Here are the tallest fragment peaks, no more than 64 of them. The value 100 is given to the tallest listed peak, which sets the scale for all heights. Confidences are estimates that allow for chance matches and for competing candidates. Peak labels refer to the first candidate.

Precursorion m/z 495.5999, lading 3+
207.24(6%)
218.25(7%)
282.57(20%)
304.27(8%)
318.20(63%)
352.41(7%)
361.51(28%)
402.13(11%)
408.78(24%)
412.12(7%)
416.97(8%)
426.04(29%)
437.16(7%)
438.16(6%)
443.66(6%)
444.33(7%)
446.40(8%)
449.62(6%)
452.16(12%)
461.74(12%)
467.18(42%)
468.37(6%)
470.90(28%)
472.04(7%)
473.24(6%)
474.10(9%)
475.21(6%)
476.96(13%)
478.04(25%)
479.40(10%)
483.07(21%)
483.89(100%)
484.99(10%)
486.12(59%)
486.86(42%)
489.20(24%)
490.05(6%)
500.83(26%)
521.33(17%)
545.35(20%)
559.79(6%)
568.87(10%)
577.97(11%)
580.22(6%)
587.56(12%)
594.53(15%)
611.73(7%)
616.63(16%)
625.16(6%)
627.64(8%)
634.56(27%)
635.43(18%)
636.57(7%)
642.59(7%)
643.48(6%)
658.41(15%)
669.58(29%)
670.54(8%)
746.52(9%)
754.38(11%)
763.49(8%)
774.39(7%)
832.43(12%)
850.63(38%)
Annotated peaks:
y2 218.25
y4 444.33
y5 545.35
y6 616.63
y7 763.49
y8 850.63
y8^2 426.04
b4 467.18
b6^2 318.20
b9^2 470.90
b10^2 521.33
b11^2 577.97
b12^2 634.56
b2-H2O 207.24
y9^2 or b9-H2O^2 461.74
b4 M+1 468.37
Ranking:
- HSQNPASFATILAK: confident
Monoisotopic mass: 1483.7783 Da; Intensity explained: 32%; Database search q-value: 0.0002; Residues the ladder does not order: H1-N4, P5-A6, A13-K14

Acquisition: Organisms in this study: Bathymodiolus thermophilus and Bathymodiolus azoricus. Experimental condition: material: gill tissue. Digestion enzyme: trypsin. Fragment tolerance: 0.5 m/z.